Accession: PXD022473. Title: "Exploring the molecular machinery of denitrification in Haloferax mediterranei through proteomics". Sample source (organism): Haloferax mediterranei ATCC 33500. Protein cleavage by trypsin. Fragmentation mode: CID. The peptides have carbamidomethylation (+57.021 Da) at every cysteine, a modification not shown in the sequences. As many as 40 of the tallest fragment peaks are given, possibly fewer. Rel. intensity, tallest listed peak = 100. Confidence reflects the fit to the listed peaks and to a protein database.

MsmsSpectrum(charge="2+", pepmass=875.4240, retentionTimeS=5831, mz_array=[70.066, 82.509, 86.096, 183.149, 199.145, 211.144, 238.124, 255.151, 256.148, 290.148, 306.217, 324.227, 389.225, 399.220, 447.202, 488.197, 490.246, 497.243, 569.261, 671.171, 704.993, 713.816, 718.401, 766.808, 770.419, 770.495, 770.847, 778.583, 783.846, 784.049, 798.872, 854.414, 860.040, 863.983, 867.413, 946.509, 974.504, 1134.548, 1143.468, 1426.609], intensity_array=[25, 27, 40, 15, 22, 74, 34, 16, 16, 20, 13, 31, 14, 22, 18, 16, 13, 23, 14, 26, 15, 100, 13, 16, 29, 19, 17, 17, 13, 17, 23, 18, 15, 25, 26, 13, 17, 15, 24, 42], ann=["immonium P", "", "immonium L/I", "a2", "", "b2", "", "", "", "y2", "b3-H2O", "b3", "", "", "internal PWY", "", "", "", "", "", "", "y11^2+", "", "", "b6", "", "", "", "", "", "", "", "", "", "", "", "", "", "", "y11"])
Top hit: LPLPWYFEEADVDR
Estimated probability: 90%
Competing matches: none
Mods: none | Molecular formula: C83H116N18O24 | Monoisotopic mass: 1748.8410 Da | Bonds covered: 4 of 13 | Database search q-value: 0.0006 | Precursor neutral mass: 1748.833 Da | Order not shown by the fragments: L1-P2, P4-Y6, F7-V12, D13-R14